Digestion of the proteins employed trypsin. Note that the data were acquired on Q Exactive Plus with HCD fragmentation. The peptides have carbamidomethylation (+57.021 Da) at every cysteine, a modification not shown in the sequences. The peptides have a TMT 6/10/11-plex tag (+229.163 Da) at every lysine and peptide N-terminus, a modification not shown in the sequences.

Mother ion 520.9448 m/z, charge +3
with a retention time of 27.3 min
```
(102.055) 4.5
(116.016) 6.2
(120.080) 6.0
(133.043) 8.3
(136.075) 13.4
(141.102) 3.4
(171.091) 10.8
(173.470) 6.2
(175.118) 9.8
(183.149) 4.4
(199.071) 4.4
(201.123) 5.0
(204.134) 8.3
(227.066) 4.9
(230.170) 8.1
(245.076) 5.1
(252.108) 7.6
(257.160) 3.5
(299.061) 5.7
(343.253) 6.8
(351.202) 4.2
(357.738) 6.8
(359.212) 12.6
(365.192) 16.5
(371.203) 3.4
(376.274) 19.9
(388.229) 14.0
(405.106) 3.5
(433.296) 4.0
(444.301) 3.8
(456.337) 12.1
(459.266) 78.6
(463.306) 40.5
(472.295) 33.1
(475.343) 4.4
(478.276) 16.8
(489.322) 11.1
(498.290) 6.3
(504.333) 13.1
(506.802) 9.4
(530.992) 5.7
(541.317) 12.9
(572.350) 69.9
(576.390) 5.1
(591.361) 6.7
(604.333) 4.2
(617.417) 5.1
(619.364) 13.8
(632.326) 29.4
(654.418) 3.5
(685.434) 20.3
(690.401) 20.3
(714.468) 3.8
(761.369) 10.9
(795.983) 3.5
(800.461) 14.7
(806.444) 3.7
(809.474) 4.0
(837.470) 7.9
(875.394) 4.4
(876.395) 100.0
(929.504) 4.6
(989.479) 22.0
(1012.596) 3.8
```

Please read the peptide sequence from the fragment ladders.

In neutral form, the 3+ precursor at m/z 520.9448 has a mass of 1559.813 Da.

y series, read from the C-terminus, beginning at water plus a proton (19.018):
y1 175.118: +156.100 = R
y3 388.229: +213.111 = a gap that may be G + R, or N + V (this step gives no order)
y4 459.266: +71.037 = A
y5 572.350: +113.084 = L/I
y6 685.434: +113.084 = L/I
y7 800.461: +115.027 = D
y8 929.504: +129.043 = E
Step from the last y ion to MH+: 631.32 = a gap, not read here

b ladder (N-terminus first), start = proton (1.007):
b1 359.212: +358.205 = E with the terminal +229.16
b2 472.295: +113.083 = L/I
b3 632.326: +160.031 = C(+57.02)
b4 761.369: +129.043 = E
b5 876.395: +115.026 = D
b6 989.479: +113.084 = L/I

These singly charged ions give only part of the sequence: ELCEDLLA<gap 213.111>R. Read L as L or I.

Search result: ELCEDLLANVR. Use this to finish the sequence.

213.111: NV, 213.111 by calculation
Calculated mass 1559.818 Da; observed 1559.813 Da.

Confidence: 99%
Explained peaks: 876.395 (b5), 459.266 (y4), 572.350 (y5), 472.295 (b2), 632.326 (b3), 989.479 (b6), 685.434 (y6), 800.461 (y7), 388.229 (y3), 359.212 (b1), 761.369 (b4), 175.118 (y1), 133.043 (imm(C(cam))), 230.170 (tag ion), 245.076 (int(ED)), 227.066 (int(ED-H2O)), 929.504 (y8), 102.055 (imm(E)), 604.333 (a3), 444.301 (a2), 257.160 (y2-NH3), 405.106 (int(CED)), 371.203 (y3-NH3)